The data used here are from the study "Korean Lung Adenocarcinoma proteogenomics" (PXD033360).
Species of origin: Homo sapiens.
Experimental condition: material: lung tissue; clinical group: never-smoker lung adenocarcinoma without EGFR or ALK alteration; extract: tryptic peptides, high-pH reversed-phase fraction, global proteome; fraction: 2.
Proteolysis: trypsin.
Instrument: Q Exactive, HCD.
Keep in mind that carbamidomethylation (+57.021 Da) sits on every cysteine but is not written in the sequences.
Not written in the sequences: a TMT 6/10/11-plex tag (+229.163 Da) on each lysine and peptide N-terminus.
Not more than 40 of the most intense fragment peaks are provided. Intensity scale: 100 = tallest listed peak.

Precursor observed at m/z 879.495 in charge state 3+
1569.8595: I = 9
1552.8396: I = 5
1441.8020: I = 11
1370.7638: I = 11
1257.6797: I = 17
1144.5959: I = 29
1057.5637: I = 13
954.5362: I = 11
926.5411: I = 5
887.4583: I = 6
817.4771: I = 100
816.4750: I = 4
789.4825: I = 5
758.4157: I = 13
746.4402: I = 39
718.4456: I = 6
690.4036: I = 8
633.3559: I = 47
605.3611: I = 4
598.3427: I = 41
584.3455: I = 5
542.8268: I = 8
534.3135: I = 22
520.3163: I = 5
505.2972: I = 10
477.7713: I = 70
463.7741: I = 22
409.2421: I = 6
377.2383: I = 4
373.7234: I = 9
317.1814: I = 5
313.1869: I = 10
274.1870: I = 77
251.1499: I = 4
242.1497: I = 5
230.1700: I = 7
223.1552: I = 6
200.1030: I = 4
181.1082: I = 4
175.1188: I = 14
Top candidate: FGAQLAHIQALISGIEAQLGDVR, probability 99%
Modifications: only the fixed ones | Matched intensity: 90% | From protein: Keratin, type I cytoskeletal 19 (KRT19, P08727) | Neutral mass: 2635.463 Da | Residues the ladder does not order: G2-A3, G14-I15, A17-D21
Explained peaks: 175.1188 -> y1 | 274.1870 -> y2 | 758.4157 -> y7 | 887.4583 -> y8 | 1057.5637 -> y10 | 1144.5959 -> y11 | 1257.6797 -> y12 | 1370.7638 -> y13 | 1441.8020 -> y14 | 1569.8595 -> y15 | 377.2383 -> b1 | 505.2972 -> b3 | 633.3559 -> b4 | 746.4402 -> b5 | 817.4771 -> b6 | 954.5362 -> b7 | 477.7713 -> b7^2+ | 534.3135 -> b8^2+ | 598.3427 -> b9^2+ | 690.4036 -> b11^2+ | 1552.8396 -> y15-17 | 605.3611 -> a4 | 718.4456 -> a5 | 789.4825 -> a6 | 926.5411 -> a7 | 200.1030 -> internal AQ | 223.1552 -> internal HI-28 | 242.1497 -> internal QL | 251.1499 -> internal HI | 313.1869 -> internal AQL | 230.1700 -> tag ion